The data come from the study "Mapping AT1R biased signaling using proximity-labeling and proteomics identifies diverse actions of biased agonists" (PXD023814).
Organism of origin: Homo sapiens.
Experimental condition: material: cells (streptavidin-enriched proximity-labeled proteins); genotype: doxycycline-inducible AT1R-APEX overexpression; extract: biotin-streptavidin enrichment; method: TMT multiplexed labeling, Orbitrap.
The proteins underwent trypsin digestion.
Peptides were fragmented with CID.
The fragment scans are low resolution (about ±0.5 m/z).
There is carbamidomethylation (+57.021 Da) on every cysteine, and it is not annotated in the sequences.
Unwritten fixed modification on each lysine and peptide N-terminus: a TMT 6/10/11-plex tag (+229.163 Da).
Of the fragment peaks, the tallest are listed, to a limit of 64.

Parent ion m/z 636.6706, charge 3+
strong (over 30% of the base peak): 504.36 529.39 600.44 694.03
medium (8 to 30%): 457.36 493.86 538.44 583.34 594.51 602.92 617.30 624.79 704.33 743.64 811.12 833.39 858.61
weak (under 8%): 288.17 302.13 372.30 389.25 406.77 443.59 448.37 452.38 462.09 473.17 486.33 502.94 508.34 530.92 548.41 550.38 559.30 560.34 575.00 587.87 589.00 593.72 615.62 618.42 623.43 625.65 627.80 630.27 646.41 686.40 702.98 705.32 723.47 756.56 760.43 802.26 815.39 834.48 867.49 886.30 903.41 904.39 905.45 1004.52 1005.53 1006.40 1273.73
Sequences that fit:
* DTIALCTAESIDTLR (confidence 99%)
PTMs: only the fixed ones; Molecular formula: C77[13C]4H139N20[15N]O29S; Monoisotopic mass: 1906.9873 Da; Intensity explained: 56%; Bond coverage: 12 of 14; From protein: Phospholipid-transporting ATPase IG (ATP11C, Q8NB49); Residues: 195-209; Observed mass: 1906.990 Da; Order taken from the database: D1-I3
Ions assigned:
m/z 288.17: y2
m/z 389.25: y3
m/z 504.36: y4
m/z 617.30: y5
m/z 704.33: y6
m/z 833.39: y7
m/z 1005.53: y9
m/z 583.34: y10^2+
m/z 559.30: b3
m/z 630.27: b4
m/z 903.41: b6
m/z 1004.52: b7
m/z 538.44: b8^2+
m/z 602.92: b9^2+
m/z 646.41: b10^2+
m/z 702.98: b11^2+
m/z 811.12: b13^2+
m/z 867.49: b14^2+
m/z 686.40: y6-18
m/z 815.39: y7-18
m/z 493.86: b7-18^2+
m/z 529.39: b8-18^2+
m/z 593.72: b9-18^2+
m/z 694.03: b11-18^2+
m/z 858.61: b14-18^2+
m/z 560.34: b3 isotope
m/z 618.42: y5 isotope
m/z 705.32: y6 isotope
m/z 834.48: y7 isotope
m/z 1006.40: y9 isotope